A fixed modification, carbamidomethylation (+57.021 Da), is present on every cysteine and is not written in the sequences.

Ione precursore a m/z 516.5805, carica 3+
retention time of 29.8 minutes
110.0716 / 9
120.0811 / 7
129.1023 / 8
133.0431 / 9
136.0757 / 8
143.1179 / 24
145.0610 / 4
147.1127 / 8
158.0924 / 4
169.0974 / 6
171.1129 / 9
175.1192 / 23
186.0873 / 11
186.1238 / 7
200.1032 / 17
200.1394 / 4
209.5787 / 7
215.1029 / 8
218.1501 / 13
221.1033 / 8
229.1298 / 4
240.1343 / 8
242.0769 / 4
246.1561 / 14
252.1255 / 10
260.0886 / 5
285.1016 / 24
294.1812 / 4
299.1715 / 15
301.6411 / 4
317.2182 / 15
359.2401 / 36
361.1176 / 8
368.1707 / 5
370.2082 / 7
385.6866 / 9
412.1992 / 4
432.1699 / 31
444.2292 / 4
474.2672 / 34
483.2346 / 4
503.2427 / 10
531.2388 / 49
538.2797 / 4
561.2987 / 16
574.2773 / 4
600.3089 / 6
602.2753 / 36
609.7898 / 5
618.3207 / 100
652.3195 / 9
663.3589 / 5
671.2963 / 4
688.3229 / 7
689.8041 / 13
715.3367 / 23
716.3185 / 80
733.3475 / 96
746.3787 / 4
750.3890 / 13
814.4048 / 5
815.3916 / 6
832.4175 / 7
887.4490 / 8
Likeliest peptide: M(ox)HFVANVDGSDLAR
Estimated confidence: 99%
Molecular formula: C65H102N20O22S
Calculated mass: 1546.7198 Da
Error: -0.1 ppm
Matched intensity: 76%
Backbone bonds with an ion: 12 of 13
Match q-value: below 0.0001
Protein: Glucose-6-phosphate isomerase (pgi, A0A367PP89)
Protein positions: 180-193
Ion assignments: 110.0716 (immonium H), 120.0811 (immonium F), 143.1179 (int VA-CO), 145.0610 (int GS), 158.0924 (y(1)-NH3), 171.1129 (int VA), 175.1192 (y(1)), 186.0873 (int AN), 215.1029 (int VD), 221.1033 (b(2)-CH4SO), 229.1298 (y(2)-NH3), 242.0769 (int DGS-H2O), 246.1561 (y(2)), 260.0886 (int DGS), 285.1016 (b(2)), 301.6411 (b(5)^2+), 359.2401 (y(3)), 368.1707 (b(3)-CH4SO), 432.1699 (b(3)), 474.2672 (y(4)), 503.2427 (a(4)), 531.2388 (b(4)), 538.2797 (b(5)-CH4SO), 561.2987 (y(5)), 574.2773 (a(5)), 600.3089 (y(6)-H2O), 602.2753 (b(5)), 618.3207 (y(6)), 652.3195 (b(6)-CH4SO), 688.3229 (a(6)), 715.3367 (y(7)-H2O), 716.3185 (b(6)), 733.3475 (y(7)), 814.4048 (y(8)-H2O), 815.3916 (b(7)), 832.4175 (y(8))

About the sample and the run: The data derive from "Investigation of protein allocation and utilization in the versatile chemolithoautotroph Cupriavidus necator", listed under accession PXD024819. The biological material was derived from Cupriavidus necator H16. The peptides come from proteins digested with trypsin. MS2 spectra: HCD, acquired on Q Exactive HF.